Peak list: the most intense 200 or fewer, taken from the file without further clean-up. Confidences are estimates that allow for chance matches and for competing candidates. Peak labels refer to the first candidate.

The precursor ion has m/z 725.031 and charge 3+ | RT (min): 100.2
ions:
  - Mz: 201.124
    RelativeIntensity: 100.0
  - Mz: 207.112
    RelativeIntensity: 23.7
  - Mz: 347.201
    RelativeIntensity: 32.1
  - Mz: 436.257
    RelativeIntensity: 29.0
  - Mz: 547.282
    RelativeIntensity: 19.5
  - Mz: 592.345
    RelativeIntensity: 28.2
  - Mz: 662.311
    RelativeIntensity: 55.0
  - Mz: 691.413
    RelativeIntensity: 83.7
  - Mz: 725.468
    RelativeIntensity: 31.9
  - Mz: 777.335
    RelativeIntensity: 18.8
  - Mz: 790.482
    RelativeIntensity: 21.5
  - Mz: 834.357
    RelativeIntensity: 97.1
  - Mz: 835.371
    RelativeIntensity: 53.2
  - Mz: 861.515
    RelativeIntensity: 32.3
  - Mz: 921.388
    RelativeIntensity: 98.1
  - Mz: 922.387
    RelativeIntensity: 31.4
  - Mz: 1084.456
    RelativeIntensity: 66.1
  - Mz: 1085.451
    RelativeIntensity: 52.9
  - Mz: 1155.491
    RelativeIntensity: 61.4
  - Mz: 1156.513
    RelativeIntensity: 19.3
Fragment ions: 347.201 is y3 +TAR, 547.282 is y5 +AE, 662.311 is y6 +D, 777.335 is y7 +D, 834.357 is y8 +G, 921.388 is y9 +S, 1084.456 is y10 +Y, 1155.491 is y11 +A, 201.124 is a2, 436.257 is LPPQ internal, 592.345 is PPQIGV internal, 922.387 is y9 isotope, 1085.451 is y10 isotope
Ranking:
1. DLPPQIGVVVAYSGDDAETAR (about even, 50%)
2. DLPPQVGVVLAYSGDDAETAR (about even, 40%)
Observed mass: 2172.071 Da

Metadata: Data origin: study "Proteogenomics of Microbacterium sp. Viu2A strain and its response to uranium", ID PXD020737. Sample from Microbacterium sp. Recorded for this sample: strain: Viu2A. The proteins had been digested by trypsin. Mass spectrometer: Q Exactive HF.